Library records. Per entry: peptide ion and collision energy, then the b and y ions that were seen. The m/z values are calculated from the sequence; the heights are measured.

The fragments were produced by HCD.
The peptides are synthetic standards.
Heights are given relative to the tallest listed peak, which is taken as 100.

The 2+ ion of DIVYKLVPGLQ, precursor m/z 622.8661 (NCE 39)
mz: 147.076, int: 84 [y1]
mz: 229.118, int: 85 [b2]
mz: 260.160, int: 21 [y2]
mz: 310.176, int: 1 [b5(2+)]
mz: 317.182, int: 6 [y3]
mz: 328.187, int: 76 [b3]
mz: 414.235, int: 100 [y4]
mz: 491.250, int: 17 [b4]
mz: 513.303, int: 6 [y5]
mz: 619.345, int: 8 [b5]
mz: 732.429, int: 36 [b6]
mz: 754.482, int: 3 [y7]
mz: 831.497, int: 17 [b7]
mz: 917.545, int: 2 [y8]
mz: 985.572, int: 8 [b9]
mz: 1016.614, int: 1 [y9]
mz: 1098.656, int: 2 [b10]

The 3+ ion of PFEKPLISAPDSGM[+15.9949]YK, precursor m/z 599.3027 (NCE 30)
mz: 147.113, int: 14 [y1]
mz: 245.128, int: 3 [b2]
mz: 310.176, int: 2 [y2]
mz: 356.705, int: 2 [b6(2+)]
mz: 374.171, int: 3 [b3]
mz: 407.176, int: 27 [y7(2+)]
mz: 413.247, int: 4 [b7(2+)]
mz: 442.695, int: 3 [y8(2+)]
mz: 492.282, int: 4 [b9(2+)]
mz: 502.266, int: 3 [b4]
mz: 599.319, int: 100 [b5]
mz: 601.265, int: 7 [y5]
mz: 711.869, int: 2 [y13(2+)]
mz: 712.403, int: 4 [b6]
mz: 716.292, int: 7 [y6]
mz: 813.345, int: 22 [y7]
mz: 849.924, int: 3 [y15(2+)]
mz: 884.382, int: 4 [y8]
mz: 912.519, int: 2 [b8]
mz: 971.414, int: 6 [y9]
mz: 983.556, int: 4 [b9]

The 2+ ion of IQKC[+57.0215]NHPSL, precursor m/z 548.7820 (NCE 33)
mz: 219.134, int: 21 [y2]
mz: 242.150, int: 42 [b2]
mz: 316.187, int: 61 [y3]
mz: 453.246, int: 10 [y4]
mz: 483.235, int: 33 [b8(2+)]
mz: 492.240, int: 27 [y8(2+)]
mz: 727.319, int: 31 [y6]
mz: 781.377, int: 25 [b6]
mz: 855.414, int: 100 [y7]
mz: 983.473, int: 14 [y8]

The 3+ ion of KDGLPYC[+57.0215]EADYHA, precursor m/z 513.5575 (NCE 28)
mz: 227.114, int: 56 [y2]
mz: 244.129, int: 19 [b2]
mz: 256.147, int: 4 [b5(2+)]
mz: 288.624, int: 3 [y5(2+)]
mz: 337.679, int: 6 [b6(2+)]
mz: 390.177, int: 34 [y3]
mz: 414.235, int: 77 [b4]
mz: 417.694, int: 10 [b7(2+)]
mz: 433.161, int: 30 [y7(2+)]
mz: 505.204, int: 27 [y4]
mz: 511.287, int: 100 [b5]
mz: 514.693, int: 4 [y8(2+)]
mz: 563.219, int: 23 [y9(2+)]
mz: 576.241, int: 71 [y5]
mz: 674.351, int: 85 [b6]
mz: 705.284, int: 75 [y6]
mz: 834.381, int: 15 [b7]
mz: 865.315, int: 42 [y7]
mz: 963.424, int: 4 [b8]
mz: 1028.378, int: 5 [y8]

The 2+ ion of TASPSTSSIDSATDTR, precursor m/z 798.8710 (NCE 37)
mz: 173.092, int: 28 [b2]
mz: 175.119, int: 7 [y1]
mz: 260.124, int: 7 [b3]
mz: 276.167, int: 100 [y2]
mz: 357.177, int: 1 [b4]
mz: 391.194, int: 4 [y3]
mz: 444.209, int: 1 [b5]
mz: 483.230, int: 1 [y9(2+)]
mz: 492.241, int: 5 [y4]
mz: 563.278, int: 7 [y5]
mz: 650.310, int: 47 [y6]
mz: 669.313, int: 5 [y13(2+)]
mz: 712.829, int: 1 [y14(2+)]
mz: 765.337, int: 36 [y7]
mz: 878.421, int: 19 [y8]
mz: 947.432, int: 3 [b10]
mz: 965.453, int: 29 [y9]
mz: 1034.464, int: 3 [b11]
mz: 1052.485, int: 34 [y10]
mz: 1153.533, int: 23 [y11]
mz: 1240.565, int: 24 [y12]
mz: 1337.618, int: 15 [y13]
mz: 1424.650, int: 3 [y14]

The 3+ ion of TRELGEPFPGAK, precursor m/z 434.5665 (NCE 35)
mz: 147.113, int: 23 [y1]
mz: 186.616, int: 4 [y4(2+)]
mz: 218.150, int: 11 [y2]
mz: 258.156, int: 7 [b2]
mz: 275.171, int: 14 [y3]
mz: 308.676, int: 17 [y6(2+)]
mz: 372.224, int: 100 [y4]
mz: 387.199, int: 17 [b3]
mz: 392.203, int: 2 [b7(2+)]
mz: 500.283, int: 14 [b4]
mz: 519.293, int: 17 [y5]
mz: 557.304, int: 44 [b5]
mz: 578.293, int: 2 [b11(2+)]
mz: 616.345, int: 29 [y6]
mz: 686.347, int: 40 [b6]
mz: 783.400, int: 2 [b7]

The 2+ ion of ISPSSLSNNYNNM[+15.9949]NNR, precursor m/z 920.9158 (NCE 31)
mz: 175.119, int: 11 [y1]
mz: 201.123, int: 12 [b2]
mz: 289.162, int: 10 [y2]
mz: 385.208, int: 15 [b4]
mz: 403.205, int: 18 [y3]
mz: 472.240, int: 16 [b5]
mz: 550.240, int: 13 [y4]
mz: 585.324, int: 7 [b6]
mz: 628.757, int: 2 [y10(2+)]
mz: 664.283, int: 20 [y5]
mz: 728.815, int: 2 [y12(2+)]
mz: 772.331, int: 3 [y13(2+)]
mz: 778.326, int: 40 [y6]
mz: 820.858, int: 100 [y14(2+)]
mz: 864.374, int: 11 [y15(2+)]
mz: 941.389, int: 33 [y7]
mz: 1055.432, int: 25 [y8]
mz: 1169.475, int: 27 [y9]
mz: 1256.507, int: 66 [y10]
mz: 1369.591, int: 13 [y11]
mz: 1456.623, int: 9 [y12]
mz: 1543.655, int: 5 [y13]

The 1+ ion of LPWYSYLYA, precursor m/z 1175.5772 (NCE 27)
mz: 211.144, int: 10 [b2]
mz: 253.118, int: 3 [y2]
mz: 397.223, int: 28 [b3]
mz: 560.287, int: 37 [b4]
mz: 647.319, int: 31 [b5]
mz: 779.361, int: 3 [y6]
mz: 810.382, int: 100 [b6]
mz: 923.466, int: 63 [b7]
mz: 1062.493, int: 10 [y8]
mz: 1086.530, int: 25 [b8]

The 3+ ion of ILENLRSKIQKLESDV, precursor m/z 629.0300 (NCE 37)
mz: 118.086, int: 45 [y1]
mz: 227.175, int: 72 [b2]
mz: 233.113, int: 32 [y2]
mz: 320.145, int: 13 [y3]
mz: 356.218, int: 4 [b3]
mz: 449.188, int: 6 [y4]
mz: 470.261, int: 4 [b4]
mz: 477.790, int: 4 [b8(2+)]
mz: 534.332, int: 7 [b9(2+)]
mz: 562.272, int: 11 [y5]
mz: 598.362, int: 9 [b10(2+)]
mz: 651.872, int: 6 [y11(2+)]
mz: 662.409, int: 52 [b11(2+)]
mz: 690.367, int: 32 [y6]
mz: 708.414, int: 6 [y12(2+)]
mz: 718.951, int: 13 [b12(2+)]
mz: 739.446, int: 7 [b6]
mz: 765.436, int: 26 [y13(2+)]
mz: 783.472, int: 15 [b13(2+)]
mz: 818.425, int: 15 [y7]
mz: 826.478, int: 4 [b7]
mz: 829.957, int: 100 [y14(2+)]
mz: 884.502, int: 13 [b15(2+)]
mz: 886.499, int: 88 [y15(2+)]
mz: 931.509, int: 8 [y8]
mz: 954.573, int: 38 [b8]
mz: 1067.657, int: 8 [b9]
mz: 1195.716, int: 8 [b10]
mz: 1323.811, int: 6 [b11]

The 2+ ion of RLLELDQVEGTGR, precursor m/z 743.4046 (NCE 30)
mz: 175.119, int: 14 [y1]
mz: 232.140, int: 3 [y2]
mz: 270.192, int: 3 [b2]
mz: 333.188, int: 1 [y3]
mz: 383.277, int: 3 [b3]
mz: 390.210, int: 38 [y4]
mz: 512.319, int: 17 [b4]
mz: 519.252, int: 4 [y5]
mz: 618.321, int: 2 [y6]
mz: 625.403, int: 5 [b5]
mz: 740.430, int: 100 [b6]
mz: 746.379, int: 91 [y7]
mz: 861.406, int: 8 [y8]
mz: 868.489, int: 8 [b7]
mz: 967.557, int: 11 [b8]
mz: 974.490, int: 17 [y9]
mz: 1096.600, int: 31 [b9]
mz: 1103.533, int: 7 [y10]
mz: 1153.621, int: 5 [b10]
mz: 1216.617, int: 8 [y11]
mz: 1254.669, int: 3 [b11]
mz: 1311.690, int: 7 [b12]
mz: 1329.701, int: 18 [y12]

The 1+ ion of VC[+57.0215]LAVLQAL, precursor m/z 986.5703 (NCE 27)
mz: 132.102, int: 2 [y1]
mz: 260.106, int: 17 [b2]
mz: 331.198, int: 7 [y3]
mz: 373.190, int: 31 [b3]
mz: 444.228, int: 100 [b4]
mz: 444.282, int: 7 [y4]
mz: 543.296, int: 57 [b5]
mz: 656.380, int: 35 [b6]
mz: 784.439, int: 17 [b7]
mz: 855.476, int: 30 [b8]

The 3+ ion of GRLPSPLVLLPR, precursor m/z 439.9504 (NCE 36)
mz: 175.119, int: 22 [y1]
mz: 212.637, int: 1 [b4(2+)]
mz: 214.130, int: 10 [b2]
mz: 256.153, int: 8 [b5(2+)]
mz: 272.172, int: 42 [y2]
mz: 304.679, int: 24 [b6(2+)]
mz: 327.214, int: 15 [b3]
mz: 361.221, int: 5 [b7(2+)]
mz: 385.256, int: 37 [y3]
mz: 424.267, int: 5 [b4]
mz: 498.340, int: 100 [y4]
mz: 511.299, int: 80 [b5]
mz: 597.408, int: 84 [y5]
mz: 608.352, int: 2 [b6]
mz: 710.492, int: 20 [y6]
mz: 721.436, int: 44 [b7]
mz: 807.545, int: 4 [y7]
mz: 820.504, int: 10 [b8]